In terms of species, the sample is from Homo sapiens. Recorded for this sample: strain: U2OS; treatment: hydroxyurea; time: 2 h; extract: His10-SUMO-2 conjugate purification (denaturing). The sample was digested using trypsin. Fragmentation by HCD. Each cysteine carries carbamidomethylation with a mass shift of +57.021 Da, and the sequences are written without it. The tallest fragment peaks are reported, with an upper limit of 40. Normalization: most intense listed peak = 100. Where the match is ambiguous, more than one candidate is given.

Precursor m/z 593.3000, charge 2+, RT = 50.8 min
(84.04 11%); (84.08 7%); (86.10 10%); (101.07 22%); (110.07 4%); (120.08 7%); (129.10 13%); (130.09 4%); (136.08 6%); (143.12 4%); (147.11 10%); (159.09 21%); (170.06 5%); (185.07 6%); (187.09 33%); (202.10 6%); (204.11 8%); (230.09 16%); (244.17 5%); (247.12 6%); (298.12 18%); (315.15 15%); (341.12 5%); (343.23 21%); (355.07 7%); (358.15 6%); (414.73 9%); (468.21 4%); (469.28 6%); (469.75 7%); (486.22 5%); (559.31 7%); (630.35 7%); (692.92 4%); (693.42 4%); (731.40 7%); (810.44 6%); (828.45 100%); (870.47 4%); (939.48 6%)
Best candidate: (+43.01)-WQPTASEPVK
Reliability: very strong
Monoisotopic mass: 1184.5826 Da | Precursor mass error: +2.4 ppm | Bond coverage: 7 of 9 | Protein's organism: Homo sapiens | Neutral mass: 1184.585 Da
Labelled peaks: 84.04 E-18 immonium, 84.08 K-17 immonium, 101.07 Q immonium, 129.10 y1-18, 130.09 y1-17, 147.11 y1, 159.09 W immonium, 202.10 a1, 230.09 b1, 341.12 b2-17, 343.23 y3, 358.15 b2, 414.73 y8(2+), 469.75 y9-18(2+), 486.22 PTASE internal, 559.31 y5, 630.35 y6, 731.40 y7, 810.44 y8-18, 828.45 y8, 939.48 y9-17